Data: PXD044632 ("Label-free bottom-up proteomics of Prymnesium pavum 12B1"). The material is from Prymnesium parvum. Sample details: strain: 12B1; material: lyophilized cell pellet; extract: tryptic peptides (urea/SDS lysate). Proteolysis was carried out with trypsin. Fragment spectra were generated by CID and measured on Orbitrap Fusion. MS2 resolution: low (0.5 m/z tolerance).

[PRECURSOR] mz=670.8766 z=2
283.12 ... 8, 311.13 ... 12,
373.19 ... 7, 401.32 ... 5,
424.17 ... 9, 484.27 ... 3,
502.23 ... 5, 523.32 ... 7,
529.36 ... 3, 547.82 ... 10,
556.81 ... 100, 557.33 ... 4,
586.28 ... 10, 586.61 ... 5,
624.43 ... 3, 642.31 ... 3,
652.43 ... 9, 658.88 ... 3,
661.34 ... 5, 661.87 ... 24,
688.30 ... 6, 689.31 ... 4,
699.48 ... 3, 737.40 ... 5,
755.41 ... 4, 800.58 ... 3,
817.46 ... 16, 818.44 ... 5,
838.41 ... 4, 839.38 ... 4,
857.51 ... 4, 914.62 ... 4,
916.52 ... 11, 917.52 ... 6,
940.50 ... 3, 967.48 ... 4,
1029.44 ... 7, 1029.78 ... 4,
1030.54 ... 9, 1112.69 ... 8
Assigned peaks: y11²⁺ (556.81), prec-H2O²⁺ (661.87), y5 (586.28), y11-H2O²⁺ (547.82), y11 (1112.69), b6-H2O (523.32), b8-H2O (737.40), y3 (401.32), y8 (857.51), b8 (755.41), y9 (914.62), y7 (800.58), y6 (699.48), b7 (642.31), b5 (484.27), b10 (940.50), b7-H2O (624.43), y4 (529.36)
Top hit: DLPTGGTLGQLLR (confidence 0.99)
Modified residues: none
Molecular formula: C58H101N17O19
Theoretical neutral mass: 1339.7460 Da
Error: -5.5 ppm
Share of listed intensity explained: 58%
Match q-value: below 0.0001
From protein: Trafficking protein particle complex subunit 11 (AB1Y20_005361, A0AB34J428)
Precursor neutral mass: 1339.739 Da
Order not shown by the fragments: D1-L2, P3-T4, L11-R13